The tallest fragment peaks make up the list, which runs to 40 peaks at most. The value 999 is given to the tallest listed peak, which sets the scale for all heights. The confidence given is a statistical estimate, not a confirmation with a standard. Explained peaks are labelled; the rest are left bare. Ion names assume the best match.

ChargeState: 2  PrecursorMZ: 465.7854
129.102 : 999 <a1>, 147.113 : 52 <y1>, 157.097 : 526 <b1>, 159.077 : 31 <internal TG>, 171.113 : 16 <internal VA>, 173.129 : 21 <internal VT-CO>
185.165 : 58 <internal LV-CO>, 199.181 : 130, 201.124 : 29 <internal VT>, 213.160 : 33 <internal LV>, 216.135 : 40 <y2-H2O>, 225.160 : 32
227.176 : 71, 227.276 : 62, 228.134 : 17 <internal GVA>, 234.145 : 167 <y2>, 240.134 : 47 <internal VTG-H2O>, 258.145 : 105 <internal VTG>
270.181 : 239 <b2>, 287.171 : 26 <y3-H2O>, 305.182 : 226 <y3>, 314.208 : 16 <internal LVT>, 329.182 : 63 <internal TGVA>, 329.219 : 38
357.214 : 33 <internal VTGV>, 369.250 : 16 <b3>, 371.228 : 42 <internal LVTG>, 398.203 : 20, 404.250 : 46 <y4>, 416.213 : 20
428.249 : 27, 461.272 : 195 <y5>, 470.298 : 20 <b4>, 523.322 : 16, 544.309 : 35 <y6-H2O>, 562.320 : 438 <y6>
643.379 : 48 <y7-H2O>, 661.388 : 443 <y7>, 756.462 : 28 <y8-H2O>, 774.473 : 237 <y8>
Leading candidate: [Carbamyl]-ILVTGVASK
Probability correct: 90%
Modified residues: carbamylation on the N-terminus
Formula: C41H75N11O13
Monoisotopic mass: 929.5546 Da
Mass error: +1.8 ppm
Cleavages seen: 8 of 8
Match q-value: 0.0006
Measured neutral mass: 929.556 Da
Residues the ladder does not order: none

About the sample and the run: Digestion protease: trypsin. Spectra were acquired by HCD fragmentation.